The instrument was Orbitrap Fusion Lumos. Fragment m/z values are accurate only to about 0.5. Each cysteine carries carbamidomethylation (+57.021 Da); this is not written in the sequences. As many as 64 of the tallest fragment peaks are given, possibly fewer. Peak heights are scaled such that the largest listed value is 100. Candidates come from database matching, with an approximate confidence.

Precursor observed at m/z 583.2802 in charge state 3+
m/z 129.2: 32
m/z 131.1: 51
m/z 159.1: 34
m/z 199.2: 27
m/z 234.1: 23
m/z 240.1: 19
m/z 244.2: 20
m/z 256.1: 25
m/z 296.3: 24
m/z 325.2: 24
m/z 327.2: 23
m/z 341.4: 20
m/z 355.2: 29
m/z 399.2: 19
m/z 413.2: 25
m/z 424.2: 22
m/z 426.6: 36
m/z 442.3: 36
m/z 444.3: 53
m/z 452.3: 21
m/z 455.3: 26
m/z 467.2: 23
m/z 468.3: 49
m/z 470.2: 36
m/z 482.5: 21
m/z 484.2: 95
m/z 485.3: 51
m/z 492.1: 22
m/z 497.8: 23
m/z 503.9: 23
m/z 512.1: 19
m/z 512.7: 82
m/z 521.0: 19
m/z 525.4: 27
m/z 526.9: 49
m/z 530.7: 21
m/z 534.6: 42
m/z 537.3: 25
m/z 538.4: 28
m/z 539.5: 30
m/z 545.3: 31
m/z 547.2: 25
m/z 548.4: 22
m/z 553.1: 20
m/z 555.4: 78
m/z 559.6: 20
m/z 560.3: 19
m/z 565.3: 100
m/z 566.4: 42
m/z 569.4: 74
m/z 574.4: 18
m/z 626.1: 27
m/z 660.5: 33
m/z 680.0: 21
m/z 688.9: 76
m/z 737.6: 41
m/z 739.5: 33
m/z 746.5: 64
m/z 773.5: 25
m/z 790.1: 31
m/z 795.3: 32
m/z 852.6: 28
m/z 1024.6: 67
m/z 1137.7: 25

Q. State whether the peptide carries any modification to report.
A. Yes. To be listed: phosphorylation on S5.

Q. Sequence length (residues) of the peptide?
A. Length: 17 residues.

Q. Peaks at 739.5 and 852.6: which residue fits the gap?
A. The residue matching the gap of 113.1 is leucine or isoleucine (L/I), residue mass 113.1.

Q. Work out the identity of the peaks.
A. y2 +SK = 234.1, y4 +PL = 444.3, y5 +T = 545.3, y7 +GH = 739.5, y8 +L = 852.6, y8++ = 426.6, y9++ +D = 484.2, y10 +G = 1024.6, y10++ = 512.7, y11 +L = 1137.7, y11++ = 569.4, y12++ +L = 626.1, y15++ +DGS[Phospho] = 795.3, y15+++ = 530.7, b2 +AS = 159.1, y1-H2O = 129.2, y10-H2O++ = 503.9, y13-H3PO4++ = 660.5, y14-H3PO4++ = 688.9, y15-H3PO4++ = 746.5, y16-H3PO4++ = 790.1, b3-H2O = 256.1, a2 = 131.1

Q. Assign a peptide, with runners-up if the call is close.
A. ASDGS[Phospho]LLGDLGHTPLSK
Probability correct: 99%

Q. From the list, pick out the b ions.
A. b2.